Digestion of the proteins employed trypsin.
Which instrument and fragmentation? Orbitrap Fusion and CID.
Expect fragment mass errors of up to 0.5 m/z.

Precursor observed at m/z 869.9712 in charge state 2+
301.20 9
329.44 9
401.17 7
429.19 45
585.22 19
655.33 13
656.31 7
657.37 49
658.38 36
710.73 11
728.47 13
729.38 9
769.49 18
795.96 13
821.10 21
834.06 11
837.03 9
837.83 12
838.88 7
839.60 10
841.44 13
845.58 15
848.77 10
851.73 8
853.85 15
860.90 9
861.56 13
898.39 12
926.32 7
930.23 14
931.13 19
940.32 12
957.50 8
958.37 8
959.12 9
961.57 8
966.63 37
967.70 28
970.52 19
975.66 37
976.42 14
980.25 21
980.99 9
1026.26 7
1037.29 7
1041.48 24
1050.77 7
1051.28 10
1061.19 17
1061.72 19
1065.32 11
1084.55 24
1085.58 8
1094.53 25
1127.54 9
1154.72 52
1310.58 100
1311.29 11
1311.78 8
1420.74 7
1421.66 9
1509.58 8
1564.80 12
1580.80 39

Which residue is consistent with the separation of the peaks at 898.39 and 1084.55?
The difference is 186.16, which corresponds to tryptophan (W), residue mass 186.08.

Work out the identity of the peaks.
{"y_11+": 1310.58, "b_8+": 1154.72, "b_2+": 429.19, "y_9+": 1084.55, "b_7+": 1041.48, "y_5+": 585.22, "b_6+": 970.52, "y_7+": 769.49, "b_5+": 841.44, "b_4+": 655.33, "b_12+": 1564.80, "y_8+": 898.39, "b_1+": 301.20, "parent-H2O++": 860.90, "y_12-NH3+": 1421.66, "y_9+ iso1": 1085.58, "y_12-H2O+": 1420.74, "a_2+": 401.17}

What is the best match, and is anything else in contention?
(tmt)-AQPEWEALPAIER (near certain)

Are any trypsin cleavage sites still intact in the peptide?
No missed sites.